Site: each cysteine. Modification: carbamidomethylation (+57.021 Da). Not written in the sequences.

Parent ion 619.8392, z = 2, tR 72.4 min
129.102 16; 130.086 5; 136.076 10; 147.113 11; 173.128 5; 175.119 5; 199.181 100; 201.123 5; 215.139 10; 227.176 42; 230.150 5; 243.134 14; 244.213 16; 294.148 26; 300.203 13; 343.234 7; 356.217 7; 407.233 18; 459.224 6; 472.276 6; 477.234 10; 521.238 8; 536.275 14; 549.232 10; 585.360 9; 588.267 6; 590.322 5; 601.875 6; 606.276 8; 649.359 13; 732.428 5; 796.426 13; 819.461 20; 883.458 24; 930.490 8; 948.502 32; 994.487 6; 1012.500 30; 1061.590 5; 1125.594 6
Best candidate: LLESFLEIM[+15.9949]K - very high, 99%
Mods: oxidation on M9 | Formula: C57H95N11O17S | Theoretical neutral mass: 1237.6628 Da | Error: +0.8 ppm | Backbone bonds with an ion: 9 of 9 | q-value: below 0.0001 | From protein: HEAT repeat domain containing protein (EHI_069480, C4LWN6) | Position in protein: 316-325 | Observed mass: 1237.664 Da | Order not shown by the fragments: none
Ion assignments: 147.113 [y1], 294.148 [y2], 407.233 [y3], 536.275 [y4], 649.359 [y5], 796.426 [y6], 883.458 [y7], 1012.500 [y8], 1125.594 [y9], 227.176 [b2], 356.217 [b3], 590.322 [b5], 129.102 [y1-H2O], 130.086 [y1-NH3], 230.150 [y2-CH4SO], 343.234 [y3-CH4SO], 472.276 [y4-CH4SO], 585.360 [y5-CH4SO], 732.428 [y6-CH4SO], 819.461 [y7-CH4SO], 948.502 [y8-CH4SO], 994.487 [y8-H2O], 1061.590 [y9-CH4SO], 199.181 [a2], 215.139 [LE-CO internal], 243.134 [LE internal], 477.234 [LESF internal]

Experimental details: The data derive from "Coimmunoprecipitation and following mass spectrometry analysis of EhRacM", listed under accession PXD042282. The specimen is from Entamoeba histolytica HM-1:IMSS. Experimental condition: strain: HM-1:IMSS; material: trophozoites; genotype: HA-EhRacM overexpression; treatment: DSP crosslinking; medium: BIS medium; extract: anti-HA co-immunoprecipitation eluate. Enzyme used for proteolysis: trypsin. Spectrometer: Orbitrap Fusion Lumos.